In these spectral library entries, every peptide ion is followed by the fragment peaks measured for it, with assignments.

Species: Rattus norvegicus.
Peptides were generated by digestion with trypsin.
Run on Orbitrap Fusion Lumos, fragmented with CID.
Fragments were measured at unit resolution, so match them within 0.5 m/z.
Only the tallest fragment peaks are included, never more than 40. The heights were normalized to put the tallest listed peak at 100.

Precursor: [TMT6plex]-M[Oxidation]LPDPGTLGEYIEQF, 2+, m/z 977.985
423.12 19 y(3)
490.25 26 b(2)
629.11 13
699.39 18 y(5)
702.30 100 b(4)
703.33 50 b(4) isotope
710.72 32
720.24 16
767.39 46
830.15 36
831.61 63
885.38 39 y(7)
886.63 23
895.96 22
912.01 30
938.29 14
946.50 14
951.45 14
958.42 22
960.44 53
963.30 16
969.39 33 precursor-H2O²⁺
998.26 17 y(8)
1017.91 18
1070.61 67 b(8)
1071.64 53 b(8) isotope
1098.76 15
1239.51 16
1253.61 46 y(11)
1254.56 55
1256.74 37 b(10)
1257.73 47
1419.61 19 b(11)
1420.78 52
1466.80 26
1532.74 23 b(12)
1533.83 52
1579.76 18
1661.84 13 b(13)
1662.83 28
How sure: 0.99

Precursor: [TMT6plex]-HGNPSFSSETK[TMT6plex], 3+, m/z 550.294
230.16 6
352.73 9 b(5)-H2O²⁺
361.73 8 b(5)²⁺
376.28 32 y(1)
426.33 25 b(6)-H2O²⁺
435.05 9 b(6)²⁺
448.67 16
464.30 6 y(6)²⁺
469.82 21 b(7)-H2O²⁺
477.27 57 y(2)
478.53 26 b(7)²⁺
479.23 7
504.39 24
508.73 7
512.05 8
513.14 18 b(8)-H2O²⁺
514.37 100
517.27 7
518.27 69
522.38 19 b(8)²⁺
523.40 7
529.13 64
532.40 24
534.62 16
537.69 10
538.37 88 b(3)
539.25 9 b(3) isotope
541.26 17
544.27 86 precursor-H2O³⁺
577.81 43 b(9)-H2O²⁺
586.91 81 b(9)²⁺
606.31 18 y(3)
628.34 11 b(10)-H2O²⁺
637.37 46 b(10)²⁺
689.30 11
693.31 12 y(4)
780.35 12 y(5)
869.48 7 b(6)
941.46 11
942.53 9
How sure: 0.99

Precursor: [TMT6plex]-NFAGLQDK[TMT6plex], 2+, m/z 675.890
230.14 20
344.29 14 b(1)
376.25 76 y(1)
463.11 7
491.31 30 y(2) or b(2)
562.27 16 b(3)
596.66 7
600.65 10
619.34 22 y(3) or b(4)
622.32 17
638.39 9
640.70 8
644.21 9
647.63 6
649.13 10
653.82 20
654.72 21
655.54 8
657.70 37
658.42 20
659.69 34
661.04 9
664.27 7
665.28 7
666.64 25
667.32 59 precursor-H2O²⁺
668.13 7
669.86 6
732.42 26 y(4) or b(5)
789.37 19 y(5)
860.39 41 y(6)
886.35 8
975.47 100 b(7)
993.45 13
1007.58 20 y(7)
1121.54 8
1192.58 32
1193.66 23
1194.64 23
1196.62 14
How sure: 0.99

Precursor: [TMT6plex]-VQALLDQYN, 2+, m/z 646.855
296.07 5 y(2)
376.29 4
433.26 9
435.53 4
491.34 3
499.71 13
522.18 3 y(4)-NH3
528.20 6 b(3)
529.27 3
539.17 13 y(4)
540.18 8
567.23 9
572.43 3
581.24 100
586.17 4
602.53 4
603.39 4
604.45 3
611.47 3
619.46 5
629.30 10
630.28 3
632.39 3
635.22 6 y(5)-NH3
638.35 16
641.36 5 b(4)
642.33 3 b(4) isotope
724.27 3
724.99 4
725.98 3
754.50 14 b(5)
755.47 22
761.28 4
782.46 3
869.45 3 b(6)
870.48 4
965.48 4
997.56 7 b(7)
998.57 19
1161.65 4
How sure: 0.99

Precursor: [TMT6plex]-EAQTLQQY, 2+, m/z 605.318
257.17 12
292.17 20 y(2)-H2O
293.11 9
310.13 28 y(2)
376.28 33
377.60 12
386.79 18
391.60 11
421.16 18 y(3)-NH3
438.16 41 y(3)
441.71 8
450.73 38
459.30 10
473.24 32
498.39 8
504.25 9
505.32 70
512.20 9
514.77 95
522.71 30
551.42 10 y(4)
558.25 13 b(3)
569.73 37
573.56 16
576.48 31
578.42 10
587.43 32
593.43 16
596.38 81 precursor-H2O²⁺
620.18 14
646.85 85
652.30 9 y(5)
655.74 15
659.29 12 b(4)
663.37 9
720.40 17
772.41 100 b(5)
900.45 94 b(6)
1023.45 12
1152.43 11
How sure: 0.99

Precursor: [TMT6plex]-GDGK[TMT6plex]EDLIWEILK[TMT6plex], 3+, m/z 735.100
376.25 16 y(1)
402.21 12 b(2)
473.46 5 b(5)²⁺
482.14 4
489.34 19 y(2)
490.31 4 y(2) isotope
530.98 100 b(6)²⁺
587.36 19 b(7)²⁺
587.97 10
602.46 18 y(3)
603.44 5 y(3) isotope
629.76 9 y(8)²⁺
644.05 63 b(8)²⁺
678.84 7
686.09 4
707.27 4
713.42 10 y(4)-H2O
714.59 8
717.46 4
719.71 4
723.09 10
726.31 4
729.20 6 precursor-H2O³⁺
787.64 5
801.40 30 b(10)²⁺
802.00 24
857.93 18 b(11)²⁺
858.53 15
901.79 22 y(11)²⁺
902.53 8
914.80 20 b(12)²⁺
917.54 24 y(5)
918.51 10 y(5) isotope
987.75 9
1014.79 11
1023.34 42
1024.23 13
1030.71 6 y(6)
1143.75 22 y(7)
1144.78 15 y(7) isotope
How sure: 0.99